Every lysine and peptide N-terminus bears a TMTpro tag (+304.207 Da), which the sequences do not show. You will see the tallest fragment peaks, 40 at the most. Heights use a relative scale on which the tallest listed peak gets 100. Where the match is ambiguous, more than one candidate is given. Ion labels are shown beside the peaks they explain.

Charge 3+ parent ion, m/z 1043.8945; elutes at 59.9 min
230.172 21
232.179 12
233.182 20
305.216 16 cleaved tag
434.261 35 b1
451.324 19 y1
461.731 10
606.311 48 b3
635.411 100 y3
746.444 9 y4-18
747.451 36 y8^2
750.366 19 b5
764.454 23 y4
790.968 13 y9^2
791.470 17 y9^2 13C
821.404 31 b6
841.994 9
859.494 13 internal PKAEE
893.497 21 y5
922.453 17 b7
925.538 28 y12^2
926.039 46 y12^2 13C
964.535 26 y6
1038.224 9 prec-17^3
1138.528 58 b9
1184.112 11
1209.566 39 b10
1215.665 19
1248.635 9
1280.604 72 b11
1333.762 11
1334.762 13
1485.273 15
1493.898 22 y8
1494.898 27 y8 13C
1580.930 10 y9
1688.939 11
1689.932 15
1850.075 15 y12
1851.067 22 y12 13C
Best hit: EGDGSATTDAAPATSPKAEEPSK (very strong, 99%)
Intensity explained: 82%
Cleavages seen: 15 of 22
Source protein: Neuromodulin (Gap43, P06837)
Taxon: Mus musculus
Observed mass: 3128.662 Da

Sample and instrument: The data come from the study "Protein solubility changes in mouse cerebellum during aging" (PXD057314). The sample analysed here came from Mus musculus. Sample conditions: run type: fraction series; material: cerebellum; fraction: 42. The peptides result from digestion with trypsin. These are HCD spectra acquired on Orbitrap Exploris 480.